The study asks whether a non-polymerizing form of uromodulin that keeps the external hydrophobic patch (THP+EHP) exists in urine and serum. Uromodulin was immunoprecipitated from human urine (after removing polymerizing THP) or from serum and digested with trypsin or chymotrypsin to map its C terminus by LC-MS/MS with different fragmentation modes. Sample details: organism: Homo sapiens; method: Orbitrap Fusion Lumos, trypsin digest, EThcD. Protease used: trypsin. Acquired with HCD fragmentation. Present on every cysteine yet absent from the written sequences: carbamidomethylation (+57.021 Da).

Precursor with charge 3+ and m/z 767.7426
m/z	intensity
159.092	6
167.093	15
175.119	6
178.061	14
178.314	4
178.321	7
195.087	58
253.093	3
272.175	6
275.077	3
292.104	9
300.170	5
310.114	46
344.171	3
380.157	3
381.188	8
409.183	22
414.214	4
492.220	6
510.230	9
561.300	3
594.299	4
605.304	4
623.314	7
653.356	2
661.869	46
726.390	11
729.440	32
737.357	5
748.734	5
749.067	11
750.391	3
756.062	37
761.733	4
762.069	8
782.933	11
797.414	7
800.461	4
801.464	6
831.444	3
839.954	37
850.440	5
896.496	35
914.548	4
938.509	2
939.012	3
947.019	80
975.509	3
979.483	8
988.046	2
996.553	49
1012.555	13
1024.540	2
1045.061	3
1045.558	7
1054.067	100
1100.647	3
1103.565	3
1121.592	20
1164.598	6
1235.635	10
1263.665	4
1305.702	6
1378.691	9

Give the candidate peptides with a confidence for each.
GHDVTLNLEPGRPADGLVVWR
Match probability: 0.99

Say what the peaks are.
  1054.067 y19(2+)
  947.019 y17(2+)
  195.087 b2
  996.553 y18(2+)
  310.114 b3
  661.869 y12(2+)
  839.954 y15(2+)
  896.496 y16(2+)
  729.440 y6
  409.183 b4
  167.093 a2
  1012.555 y9
  782.933 y14(2+)
  726.390 y13(2+)
  749.067 y20(3+) 13C
  292.104 b3-18
  510.230 b5
  979.483 b9
  381.188 a4
  762.069 precursor-17(3+)
  623.314 b6
  1045.558 y19-17(2+)
  159.092 Imm-W
  492.220 b5-18
  175.119 y1
  1305.702 y12-17
  748.734 y20(3+)
  850.440 b8
  737.357 b7
  605.304 b6-18
  761.733 precursor-18(3+)
  594.299 int. PGRPAD
  344.171 y2-17
  1045.061 y19-18(2+)
  939.012 y17-17(2+) 13C
  831.444 y15-17(2+)
  253.093 int. HD
  653.356 y12-17(2+)
  938.509 y17-17(2+)
  988.046 y18-17(2+)